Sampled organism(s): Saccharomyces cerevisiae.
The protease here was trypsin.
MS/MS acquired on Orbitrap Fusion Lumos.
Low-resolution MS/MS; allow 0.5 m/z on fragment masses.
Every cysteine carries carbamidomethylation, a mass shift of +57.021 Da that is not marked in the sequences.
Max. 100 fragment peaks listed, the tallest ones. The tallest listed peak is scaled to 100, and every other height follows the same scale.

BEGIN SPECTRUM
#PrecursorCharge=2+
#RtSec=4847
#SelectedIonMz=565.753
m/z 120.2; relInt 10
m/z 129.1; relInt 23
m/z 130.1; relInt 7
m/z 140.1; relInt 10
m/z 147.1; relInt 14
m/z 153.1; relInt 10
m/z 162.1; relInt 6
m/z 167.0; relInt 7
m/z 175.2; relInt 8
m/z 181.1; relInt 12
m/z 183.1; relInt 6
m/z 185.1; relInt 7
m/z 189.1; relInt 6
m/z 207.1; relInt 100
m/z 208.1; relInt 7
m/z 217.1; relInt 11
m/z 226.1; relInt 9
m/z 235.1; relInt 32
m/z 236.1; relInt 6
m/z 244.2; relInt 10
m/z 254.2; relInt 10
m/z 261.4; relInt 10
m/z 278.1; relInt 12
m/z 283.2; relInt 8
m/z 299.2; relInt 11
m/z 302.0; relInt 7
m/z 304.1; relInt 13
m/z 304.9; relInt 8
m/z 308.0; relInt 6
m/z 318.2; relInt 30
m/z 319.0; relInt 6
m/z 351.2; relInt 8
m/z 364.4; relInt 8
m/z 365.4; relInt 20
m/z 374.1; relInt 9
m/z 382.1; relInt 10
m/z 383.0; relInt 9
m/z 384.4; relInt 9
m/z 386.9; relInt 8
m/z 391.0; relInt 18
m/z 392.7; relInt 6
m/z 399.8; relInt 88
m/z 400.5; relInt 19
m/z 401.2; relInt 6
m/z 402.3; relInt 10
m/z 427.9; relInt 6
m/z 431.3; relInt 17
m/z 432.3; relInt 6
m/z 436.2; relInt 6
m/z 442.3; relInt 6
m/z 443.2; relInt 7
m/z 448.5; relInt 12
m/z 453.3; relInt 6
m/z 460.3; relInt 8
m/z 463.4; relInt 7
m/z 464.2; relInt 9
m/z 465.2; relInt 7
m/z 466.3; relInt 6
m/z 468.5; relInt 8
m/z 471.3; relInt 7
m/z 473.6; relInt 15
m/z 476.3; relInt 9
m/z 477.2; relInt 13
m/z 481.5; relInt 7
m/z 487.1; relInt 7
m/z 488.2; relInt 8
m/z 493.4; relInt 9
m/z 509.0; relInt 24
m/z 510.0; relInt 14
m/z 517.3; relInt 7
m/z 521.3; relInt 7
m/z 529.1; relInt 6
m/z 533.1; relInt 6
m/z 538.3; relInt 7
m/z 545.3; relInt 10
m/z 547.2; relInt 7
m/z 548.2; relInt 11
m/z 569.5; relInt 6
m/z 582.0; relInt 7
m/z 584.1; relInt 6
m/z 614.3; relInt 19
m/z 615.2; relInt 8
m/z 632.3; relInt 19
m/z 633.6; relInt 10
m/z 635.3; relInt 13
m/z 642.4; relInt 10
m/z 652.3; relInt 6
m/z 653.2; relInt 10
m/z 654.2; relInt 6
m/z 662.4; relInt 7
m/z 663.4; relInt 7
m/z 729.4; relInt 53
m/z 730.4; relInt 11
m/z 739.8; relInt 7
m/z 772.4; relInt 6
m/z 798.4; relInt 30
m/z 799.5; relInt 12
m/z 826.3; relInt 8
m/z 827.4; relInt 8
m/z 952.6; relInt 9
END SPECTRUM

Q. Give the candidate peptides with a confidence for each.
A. SFS[+79.9663]PSNLGNK
How sure: 99%

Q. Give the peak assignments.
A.
- y1-H2O, 129.1
- y1, 147.1
- a2, 207.1
- b2-H2O, 217.1
- b2, 235.1
- b3-H3PO4, 304.1
- y3, 318.2
- a3, 374.1
- y8-H3PO4++, 399.8
- b4-H3PO4, 401.2
- y4, 431.3
- y4 isotope, 432.3
- b5-H3PO4, 488.2
- y5, 545.3
- y6-H2O, 614.3
- y6, 632.3
- y7, 729.4
- y7 isotope, 730.4
- b8-H3PO4, 772.4
- y8-H3PO4, 798.4
- y8-H3PO4 isotope, 799.5

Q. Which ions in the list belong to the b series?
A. b2.

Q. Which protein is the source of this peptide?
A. Membrane-anchored lipid-binding protein YSP2 (YSP2, Q06681), residues 570 to 579.